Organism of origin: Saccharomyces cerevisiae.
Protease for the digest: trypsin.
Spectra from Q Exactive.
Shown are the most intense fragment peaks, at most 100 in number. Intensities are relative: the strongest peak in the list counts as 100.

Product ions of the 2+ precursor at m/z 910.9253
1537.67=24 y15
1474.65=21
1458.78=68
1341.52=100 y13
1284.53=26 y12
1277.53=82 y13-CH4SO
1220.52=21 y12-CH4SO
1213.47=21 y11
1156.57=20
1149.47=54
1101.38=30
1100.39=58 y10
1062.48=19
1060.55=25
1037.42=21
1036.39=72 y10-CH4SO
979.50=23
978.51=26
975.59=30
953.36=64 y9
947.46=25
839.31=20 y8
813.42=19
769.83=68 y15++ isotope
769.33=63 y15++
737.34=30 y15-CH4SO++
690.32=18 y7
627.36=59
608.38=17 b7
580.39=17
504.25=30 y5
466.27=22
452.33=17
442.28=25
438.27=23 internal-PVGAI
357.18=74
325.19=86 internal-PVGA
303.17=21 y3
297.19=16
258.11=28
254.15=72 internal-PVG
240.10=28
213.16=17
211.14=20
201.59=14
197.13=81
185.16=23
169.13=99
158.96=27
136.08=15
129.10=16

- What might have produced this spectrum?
  1. LGLPVGAIM[+15.9949]NC[+45.9877]ADNSGAR (99%)

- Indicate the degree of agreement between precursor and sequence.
  Calculated m/z: 910.9262; error: -1.0 ppm.

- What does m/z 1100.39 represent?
  m/z 1100.39 = y10; the last 10 residues (MNCADNSGAR), charge 1+.